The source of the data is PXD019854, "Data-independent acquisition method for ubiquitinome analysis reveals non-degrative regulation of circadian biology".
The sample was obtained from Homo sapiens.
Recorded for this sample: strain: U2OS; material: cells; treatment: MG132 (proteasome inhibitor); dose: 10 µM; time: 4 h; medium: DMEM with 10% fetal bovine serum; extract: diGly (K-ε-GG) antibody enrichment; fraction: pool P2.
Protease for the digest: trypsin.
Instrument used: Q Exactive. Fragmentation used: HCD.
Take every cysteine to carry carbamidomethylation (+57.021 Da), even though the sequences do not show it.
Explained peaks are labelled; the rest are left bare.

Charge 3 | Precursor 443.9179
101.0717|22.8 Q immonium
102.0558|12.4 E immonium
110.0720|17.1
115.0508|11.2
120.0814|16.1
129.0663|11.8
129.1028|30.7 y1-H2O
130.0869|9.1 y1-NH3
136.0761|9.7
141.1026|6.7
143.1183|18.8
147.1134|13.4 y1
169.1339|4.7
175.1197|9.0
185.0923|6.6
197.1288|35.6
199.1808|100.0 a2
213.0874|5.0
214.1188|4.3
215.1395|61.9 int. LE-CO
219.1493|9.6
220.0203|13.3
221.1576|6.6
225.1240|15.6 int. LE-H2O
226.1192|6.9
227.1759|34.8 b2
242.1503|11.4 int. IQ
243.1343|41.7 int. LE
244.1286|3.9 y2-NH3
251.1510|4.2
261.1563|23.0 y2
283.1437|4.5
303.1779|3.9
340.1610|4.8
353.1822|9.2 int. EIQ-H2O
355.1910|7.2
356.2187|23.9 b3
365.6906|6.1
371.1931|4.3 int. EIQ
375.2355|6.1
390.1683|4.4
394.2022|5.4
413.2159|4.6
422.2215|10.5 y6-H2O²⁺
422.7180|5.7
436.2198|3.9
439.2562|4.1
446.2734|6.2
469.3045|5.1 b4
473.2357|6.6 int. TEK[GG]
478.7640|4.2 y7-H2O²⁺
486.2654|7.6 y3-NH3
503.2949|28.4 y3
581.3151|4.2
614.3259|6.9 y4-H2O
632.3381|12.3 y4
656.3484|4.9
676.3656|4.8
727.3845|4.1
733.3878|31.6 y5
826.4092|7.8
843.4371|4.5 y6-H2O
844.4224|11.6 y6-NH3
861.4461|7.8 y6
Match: LLEIQTEK[GG]NK - confident, 99%
Modified residues: a diglycine remnant of ubiquitin on K8
Molecular formula: C57H100N16O20
Mass error: +1.4 ppm
Matched intensity: 66%
Bonds covered: 8 of 9
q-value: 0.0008
From protein: Centromere protein H (CENPH, Q9H3R5)
Species: Homo sapiens
Measured neutral mass: 1328.732 Da
Order taken from the database: none